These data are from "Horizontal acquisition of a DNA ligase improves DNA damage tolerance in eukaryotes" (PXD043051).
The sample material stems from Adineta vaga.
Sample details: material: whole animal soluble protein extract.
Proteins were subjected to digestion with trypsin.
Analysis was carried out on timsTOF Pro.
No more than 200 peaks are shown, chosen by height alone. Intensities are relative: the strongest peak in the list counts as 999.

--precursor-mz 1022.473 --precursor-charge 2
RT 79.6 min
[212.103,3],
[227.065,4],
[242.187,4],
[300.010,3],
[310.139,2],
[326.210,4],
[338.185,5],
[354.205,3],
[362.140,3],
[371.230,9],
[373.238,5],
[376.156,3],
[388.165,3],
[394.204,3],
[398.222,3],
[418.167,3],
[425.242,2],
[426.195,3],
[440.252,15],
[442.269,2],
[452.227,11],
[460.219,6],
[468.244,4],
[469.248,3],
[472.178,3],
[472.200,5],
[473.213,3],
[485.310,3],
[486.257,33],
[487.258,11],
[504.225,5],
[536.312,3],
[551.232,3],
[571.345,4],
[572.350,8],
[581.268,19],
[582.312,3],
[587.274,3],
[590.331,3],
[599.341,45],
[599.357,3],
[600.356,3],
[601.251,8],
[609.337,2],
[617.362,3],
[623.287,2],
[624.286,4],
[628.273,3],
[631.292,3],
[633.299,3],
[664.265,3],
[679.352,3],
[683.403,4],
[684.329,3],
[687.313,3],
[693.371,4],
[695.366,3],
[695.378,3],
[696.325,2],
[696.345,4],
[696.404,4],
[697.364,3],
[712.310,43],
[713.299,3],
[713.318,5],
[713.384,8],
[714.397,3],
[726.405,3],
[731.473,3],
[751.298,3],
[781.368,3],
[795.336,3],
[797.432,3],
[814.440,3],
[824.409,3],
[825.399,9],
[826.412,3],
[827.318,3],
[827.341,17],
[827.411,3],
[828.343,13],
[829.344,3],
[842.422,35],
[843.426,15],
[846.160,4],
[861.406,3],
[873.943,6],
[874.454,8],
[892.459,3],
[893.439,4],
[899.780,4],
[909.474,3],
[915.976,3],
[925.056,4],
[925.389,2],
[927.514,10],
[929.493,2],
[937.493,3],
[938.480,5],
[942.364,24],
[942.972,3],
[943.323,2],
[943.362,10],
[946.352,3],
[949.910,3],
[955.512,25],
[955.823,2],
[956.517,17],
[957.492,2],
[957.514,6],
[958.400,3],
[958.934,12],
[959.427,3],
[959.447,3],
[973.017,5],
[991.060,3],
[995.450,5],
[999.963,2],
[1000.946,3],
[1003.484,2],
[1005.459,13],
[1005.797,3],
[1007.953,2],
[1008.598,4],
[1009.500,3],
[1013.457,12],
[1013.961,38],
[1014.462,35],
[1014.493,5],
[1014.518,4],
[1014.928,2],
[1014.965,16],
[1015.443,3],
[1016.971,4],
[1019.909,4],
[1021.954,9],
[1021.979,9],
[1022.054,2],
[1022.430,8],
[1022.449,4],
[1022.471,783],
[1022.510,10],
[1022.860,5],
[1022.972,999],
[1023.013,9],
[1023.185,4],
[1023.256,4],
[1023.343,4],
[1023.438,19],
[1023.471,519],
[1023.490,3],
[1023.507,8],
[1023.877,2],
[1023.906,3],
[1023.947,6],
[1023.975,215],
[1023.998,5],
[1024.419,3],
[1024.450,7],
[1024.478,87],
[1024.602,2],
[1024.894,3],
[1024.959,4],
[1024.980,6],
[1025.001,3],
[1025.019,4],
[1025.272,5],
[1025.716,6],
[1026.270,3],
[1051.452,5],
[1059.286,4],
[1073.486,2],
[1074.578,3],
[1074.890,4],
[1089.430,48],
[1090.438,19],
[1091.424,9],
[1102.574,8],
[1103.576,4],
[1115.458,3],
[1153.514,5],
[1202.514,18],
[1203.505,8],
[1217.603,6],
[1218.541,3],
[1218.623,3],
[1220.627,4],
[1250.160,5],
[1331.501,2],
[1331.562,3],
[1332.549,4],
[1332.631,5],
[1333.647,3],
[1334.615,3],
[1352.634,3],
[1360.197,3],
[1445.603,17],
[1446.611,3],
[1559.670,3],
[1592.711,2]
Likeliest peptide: KLEDINEIFDDM(ox)INYR
Posterior probability: 0.65
Next best: KIEDINEIFDDM(ox)LNYR, probability 0.25
Labelled peaks for the first candidate: y2 +YR (338.185) | y3 +N (452.227) | b2 +KL (242.187) | b3 +E (371.230) | b4 +D (486.257) | b5 +I (599.341) | b6 +N (713.384) | b7 +E (842.422) | b8 +I (955.512) | b9 +F (1102.574) | b10 +D (1217.603) | b11 +D (1332.631) | b3-NH3 (354.205) | b4-H2O (468.244) | b5-NH3 (582.312) | b6-H2O (695.378) | b7-H2O (824.409) | b7-NH3 (825.399) | b8-H2O (937.493) | b8-NH3 (938.480) | a5 (571.345) | a8 (927.514) | internal-DM(ox)I (376.156) | b4 iso1 (487.258) | b7 iso1 (843.426) | b8 iso1 (956.517) | b8 iso2 (957.514) | b9 iso1 (1103.576)